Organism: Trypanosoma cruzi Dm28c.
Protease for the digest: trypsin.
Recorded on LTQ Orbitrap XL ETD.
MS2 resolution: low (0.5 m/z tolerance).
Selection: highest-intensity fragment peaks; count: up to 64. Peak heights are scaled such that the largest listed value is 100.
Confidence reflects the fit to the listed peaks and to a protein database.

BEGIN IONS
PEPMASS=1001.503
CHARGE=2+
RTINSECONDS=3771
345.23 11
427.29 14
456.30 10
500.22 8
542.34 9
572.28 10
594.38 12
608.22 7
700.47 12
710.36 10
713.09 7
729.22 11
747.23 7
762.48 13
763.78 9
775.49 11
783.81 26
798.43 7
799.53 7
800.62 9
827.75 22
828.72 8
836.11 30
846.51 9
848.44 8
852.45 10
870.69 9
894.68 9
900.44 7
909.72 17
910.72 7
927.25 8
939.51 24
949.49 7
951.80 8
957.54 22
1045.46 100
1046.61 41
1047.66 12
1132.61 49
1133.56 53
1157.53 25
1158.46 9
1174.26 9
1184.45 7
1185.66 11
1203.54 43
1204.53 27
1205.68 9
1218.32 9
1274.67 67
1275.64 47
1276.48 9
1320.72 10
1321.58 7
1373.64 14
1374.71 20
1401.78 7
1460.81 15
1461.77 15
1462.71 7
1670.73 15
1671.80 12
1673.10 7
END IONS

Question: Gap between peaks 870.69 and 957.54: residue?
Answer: The gap equals 86.85 and corresponds to serine (S), which has a residue mass of 87.03.

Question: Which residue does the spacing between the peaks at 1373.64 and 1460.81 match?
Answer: A difference of 87.17 is observed; it matches serine (S), residue mass 87.03.

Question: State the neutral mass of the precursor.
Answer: 2000.991 Da, i.e. (m/z − 1.00728) × 2.

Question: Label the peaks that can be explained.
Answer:
345.23,y3+
542.34,b5+
700.47,a7+
710.36,b7-H2O+
762.48,y7+
836.11,y16++
852.45,b9-H2O+
870.69,b9+
900.44,y17-H2O++
909.72,y17++
939.51,b10-H2O+
957.54,b10+
1045.46,y9+
1046.61,y9+ 13C
1132.61,y10+
1185.66,y11-H2O+
1203.54,y11+
1204.53,y11+ 13C
1274.67,y12+
1275.64,y12+ 13C
1373.64,y13+
1460.81,y14+
1461.77,y14+ 13C
1670.73,y16+
1671.80,y16+ 13C

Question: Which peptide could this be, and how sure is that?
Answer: SPFPISVAASPWSSQDIGR, 99%

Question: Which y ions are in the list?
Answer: y3, y7, y9, y10, y11, y12, y13, y14, y16 and y17.